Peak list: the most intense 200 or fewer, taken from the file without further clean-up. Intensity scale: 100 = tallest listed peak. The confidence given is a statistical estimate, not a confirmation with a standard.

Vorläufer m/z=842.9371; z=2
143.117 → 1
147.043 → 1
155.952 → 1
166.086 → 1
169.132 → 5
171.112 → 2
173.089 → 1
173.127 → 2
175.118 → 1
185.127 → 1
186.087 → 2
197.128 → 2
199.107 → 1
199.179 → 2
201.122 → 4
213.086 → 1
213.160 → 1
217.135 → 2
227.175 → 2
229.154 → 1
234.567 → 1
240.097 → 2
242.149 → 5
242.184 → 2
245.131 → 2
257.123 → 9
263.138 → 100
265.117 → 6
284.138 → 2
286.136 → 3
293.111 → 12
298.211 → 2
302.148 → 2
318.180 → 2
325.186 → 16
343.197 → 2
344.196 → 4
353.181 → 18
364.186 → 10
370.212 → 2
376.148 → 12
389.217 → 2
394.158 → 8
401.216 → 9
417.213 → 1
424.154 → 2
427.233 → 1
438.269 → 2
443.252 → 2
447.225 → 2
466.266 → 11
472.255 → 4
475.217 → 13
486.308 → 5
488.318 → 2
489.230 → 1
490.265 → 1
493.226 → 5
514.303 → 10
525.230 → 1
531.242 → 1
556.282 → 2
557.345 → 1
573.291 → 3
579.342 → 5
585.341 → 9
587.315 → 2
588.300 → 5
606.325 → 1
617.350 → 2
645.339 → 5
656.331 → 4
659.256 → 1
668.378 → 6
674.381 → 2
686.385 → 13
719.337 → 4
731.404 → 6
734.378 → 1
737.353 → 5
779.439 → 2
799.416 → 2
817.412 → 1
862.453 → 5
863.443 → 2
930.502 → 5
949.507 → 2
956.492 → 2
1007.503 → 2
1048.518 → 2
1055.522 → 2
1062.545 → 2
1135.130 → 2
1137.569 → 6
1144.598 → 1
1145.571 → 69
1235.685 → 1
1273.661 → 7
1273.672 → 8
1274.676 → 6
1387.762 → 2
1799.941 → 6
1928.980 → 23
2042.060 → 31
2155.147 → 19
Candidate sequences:
#1 YETVIMPVFGIATPF | confident, 99%
Elemental formula: C82H121N15O21S
Calculated mass: 1683.8582 Da
Error: +0.8 ppm
Matched intensity: 39%
Cleavages seen: 8 of 14
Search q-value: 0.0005
Protein's organism: Homo sapiens
Neutral mass: 1683.860 Da
Peak identities: 166.086 [y1]; 242.149 [internal GIA]; 263.138 [y2]; 265.117 [a2]; 293.111 [b2]; 318.180 [internal FGI]; 343.197 [internal GIAT]; 344.196 [internal PVF]; 364.186 [y3]; 376.148 [b3-18]; 389.217 [internal FGIA]; 394.158 [b3]; 401.216 [internal PVFG]; 417.213 [y4-18]; 475.217 [b4-18]; 493.226 [b4]; 514.303 [internal PVFGI]; 585.341 [internal PVFGIA]; 587.315 [y6-18]; 588.300 [b5-18]; 719.337 [b6-18]; 734.378 [y7-18]; 737.353 [b6]; 930.502 [y9-18]; 1062.545 [b9-18]; 1137.569 [b10]

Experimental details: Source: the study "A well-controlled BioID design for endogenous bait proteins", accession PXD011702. The sample comes from Homo sapiens. Experimental condition: strain: HCT116; material: cells; treatment: doxorubicin and biotin; dose: doxorubicin 1 µM; biotin 50 µM; time: 24 h; medium: McCoy's 5A with dialyzed FBS; extract: streptavidin enrichment of biotinylated proteins. Proteins were digested with trypsin. Instrument of acquisition: Q Exactive. These are deconvoluted peaks, so an ion of higher charge, the precursor included, can appear at its 1+ m/z.